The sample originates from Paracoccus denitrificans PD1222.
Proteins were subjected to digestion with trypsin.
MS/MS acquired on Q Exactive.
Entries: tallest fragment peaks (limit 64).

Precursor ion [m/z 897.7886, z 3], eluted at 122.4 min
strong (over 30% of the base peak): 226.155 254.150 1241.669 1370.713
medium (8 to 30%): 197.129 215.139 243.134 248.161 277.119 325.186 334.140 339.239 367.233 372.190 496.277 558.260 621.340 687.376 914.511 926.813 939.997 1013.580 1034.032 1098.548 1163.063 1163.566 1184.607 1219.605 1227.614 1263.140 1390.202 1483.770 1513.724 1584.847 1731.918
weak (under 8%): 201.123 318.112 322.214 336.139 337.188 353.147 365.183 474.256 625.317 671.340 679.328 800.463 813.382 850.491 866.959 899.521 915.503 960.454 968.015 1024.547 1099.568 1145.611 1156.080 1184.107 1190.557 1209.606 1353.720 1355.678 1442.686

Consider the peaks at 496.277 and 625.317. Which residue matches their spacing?
The gap amounts to 129.040; the matching residue is glutamate (E) at residue mass 129.043.

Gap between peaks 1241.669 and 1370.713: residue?
Taking the difference yields 129.044, in agreement with glutamate (E), residue mass 129.043.

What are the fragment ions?
y2 +TK 248.161; y4 +PE 474.256; y6 +GR 687.376; y7 +L 800.463; y8 +N 914.511; y9 +V 1013.580; y11 +PM 1241.669; y11²⁺ 621.340; y12 +E 1370.713; y14 +TI 1584.847; y15 +F 1731.918; y16²⁺ +F 939.997; y18²⁺ +GM 1034.032; y19²⁺ +E 1098.548; y20²⁺ +E 1163.063; y21²⁺ +L 1219.605; b3 +GPV 254.150; b4 +L 367.233; b5 +E 496.277; b6 +E 625.317; b8 +GM 813.382; b9 +F 960.454; b11-H2O 1190.557; a3 226.155; a4 339.239; PV internal 197.129; TI internal 215.139; LE internal 243.134; EGM internal 318.112; GMF internal 336.139; y20²⁺ isotope 1163.566

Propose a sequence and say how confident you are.
GPVLEEGMFFTIEPMVNLGRPETK
Est. probability: 99%

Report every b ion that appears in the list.
b3, b4, b5, b6, b8 and b9.

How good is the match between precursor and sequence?
m/z (calc) = 897.7889; error = -0.3 ppm.

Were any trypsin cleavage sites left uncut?
Missed cleavages: none.

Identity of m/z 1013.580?
The peak at m/z 1013.580 is assigned to y9, which represents the last 9 residues (VNLGRPETK), charge 1+.